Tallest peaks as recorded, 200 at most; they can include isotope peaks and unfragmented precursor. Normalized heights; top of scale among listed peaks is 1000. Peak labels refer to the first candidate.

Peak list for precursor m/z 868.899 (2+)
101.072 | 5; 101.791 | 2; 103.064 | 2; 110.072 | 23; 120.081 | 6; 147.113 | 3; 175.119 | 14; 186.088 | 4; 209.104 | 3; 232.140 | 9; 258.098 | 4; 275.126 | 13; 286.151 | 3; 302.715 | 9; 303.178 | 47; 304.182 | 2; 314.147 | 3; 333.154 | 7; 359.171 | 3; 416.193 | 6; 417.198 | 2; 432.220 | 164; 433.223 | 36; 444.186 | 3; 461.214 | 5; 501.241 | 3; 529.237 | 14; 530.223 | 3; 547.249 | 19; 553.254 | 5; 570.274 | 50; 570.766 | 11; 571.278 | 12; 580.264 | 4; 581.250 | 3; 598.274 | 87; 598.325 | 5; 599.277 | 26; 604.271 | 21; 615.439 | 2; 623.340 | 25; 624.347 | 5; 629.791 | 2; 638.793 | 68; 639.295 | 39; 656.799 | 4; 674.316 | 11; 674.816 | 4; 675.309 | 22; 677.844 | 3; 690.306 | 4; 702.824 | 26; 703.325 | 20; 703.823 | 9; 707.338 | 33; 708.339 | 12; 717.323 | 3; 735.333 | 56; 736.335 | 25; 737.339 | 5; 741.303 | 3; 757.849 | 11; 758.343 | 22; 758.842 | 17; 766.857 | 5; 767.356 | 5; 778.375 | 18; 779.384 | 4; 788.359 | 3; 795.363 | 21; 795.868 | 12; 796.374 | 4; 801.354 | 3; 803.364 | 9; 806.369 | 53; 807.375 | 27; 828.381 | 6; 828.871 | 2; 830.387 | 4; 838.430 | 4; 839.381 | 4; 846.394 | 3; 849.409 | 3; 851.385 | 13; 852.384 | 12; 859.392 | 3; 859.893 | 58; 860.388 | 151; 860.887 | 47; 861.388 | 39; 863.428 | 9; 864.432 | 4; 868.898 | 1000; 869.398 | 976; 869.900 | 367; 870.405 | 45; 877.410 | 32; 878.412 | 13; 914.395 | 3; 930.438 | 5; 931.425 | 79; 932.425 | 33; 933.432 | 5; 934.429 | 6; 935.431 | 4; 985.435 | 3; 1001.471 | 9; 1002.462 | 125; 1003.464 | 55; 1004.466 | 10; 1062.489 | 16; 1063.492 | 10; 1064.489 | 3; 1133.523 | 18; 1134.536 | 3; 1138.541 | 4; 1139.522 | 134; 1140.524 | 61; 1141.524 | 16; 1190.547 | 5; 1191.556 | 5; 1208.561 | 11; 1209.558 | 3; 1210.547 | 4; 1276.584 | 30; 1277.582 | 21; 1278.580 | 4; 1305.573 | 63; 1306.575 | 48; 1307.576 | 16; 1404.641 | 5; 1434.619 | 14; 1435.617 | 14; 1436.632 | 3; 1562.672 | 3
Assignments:
- imm Q, 101.072
- imm H, 110.072
- imm F, 120.081
- y1, 175.119
- int(GQ), 186.088
- int(AH), 209.104
- y2, 232.140
- int(HH), 275.126
- y3-NH3, 286.151
- y3, 303.178
- y3 iso1, 304.182
- int(GQGA), 314.147
- b3, 333.154
- int(AHHA), 417.198
- y4, 432.220
- a5, 433.223
- b5-NH3, 444.186
- b5, 461.214
- y5-H2O, 529.237
- y5-NH3, 530.223
- y5, 547.249
- b6-H2O, 580.264
- b6-NH3, 581.250
- b6, 598.274
- b6 iso1, 599.277
- y6, 604.271
- y13-H2O²⁺, 629.791
- y13²⁺, 638.793
- y13²⁺ iso1, 639.295
- y14²⁺, 674.316
- y14²⁺ iso1, 674.816
- y7, 675.309
- y15²⁺, 702.824
- y15²⁺ iso1, 703.325
- y15²⁺ iso2, 703.823
- a7, 707.338
- a7 iso1, 708.339
- b7-H2O, 717.323
- b7, 735.333
- b7 iso1, 736.335
- b7 iso2, 737.339
- y16-H2O²⁺, 757.849
- y16-NH3²⁺, 758.343
- y16-NH3²⁺ iso1, 758.842
- y16²⁺, 766.857
- y16²⁺ iso1, 767.356
- a8, 778.375
- a8 iso1, 779.384
- b8-H2O, 788.359
- y17²⁺, 795.363
- y17²⁺ iso1, 795.868
- y17²⁺ iso2, 796.374
- y8, 803.364
- b8, 806.369
- b8 iso1, 807.375
- a9, 849.409
- b9-H2O, 859.392
- precursor-H2O²⁺, 859.893
- y9, 860.388
- y9 iso1, 861.388
- precursor²⁺, 868.898
- precursor²⁺ iso1, 869.398
- precursor²⁺ iso2, 869.900
- precursor²⁺ iso3, 870.405
- b9, 877.410
- b9 iso1, 878.412
- y10-NH3, 914.395
- y10, 931.425
- y10 iso1, 932.425
- y10 iso2, 933.432
- b10, 934.429
- b10 iso1, 935.431
- y11-NH3, 985.435
- y11, 1002.462
- y11 iso1, 1003.464
- y11 iso2, 1004.466
- b11, 1062.489
- b11 iso1, 1063.492
- b11 iso2, 1064.489
- b12, 1133.523
- b12 iso1, 1134.536
- y12, 1139.522
- y12 iso1, 1140.524
- y12 iso2, 1141.524
- b13, 1190.547
- b13 iso1, 1191.556
- y13, 1276.584
- a14, 1277.582
- a14 iso1, 1278.580
- b14, 1305.573
- b14 iso1, 1306.575
- b14 iso2, 1307.576
- y15, 1404.641
- b15, 1434.619
- b15 iso1, 1435.617
- b15 iso2, 1436.632
- b17, 1562.672
Ranked matches: {"FGQGAHHAAGQAGN(deam)EAGR": "99%"}
PTMs: deamidation on N14 | Formula: C71H105N27O25 | Monoisotopic mass: 1735.7775 Da | Share of listed intensity explained: 94% | Cleavages seen: 17 of 17 | Protein match: Suprabasin (SBSN, Q6UWP8) | Taxon: Homo sapiens | Residues the ladder does not order: none

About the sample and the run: Sample species: Homo sapiens. Recorded for this sample: material: saliva; clinical group: healthy; fraction: 3. The protease used was trypsin. MS2 fragmentation method: HCD.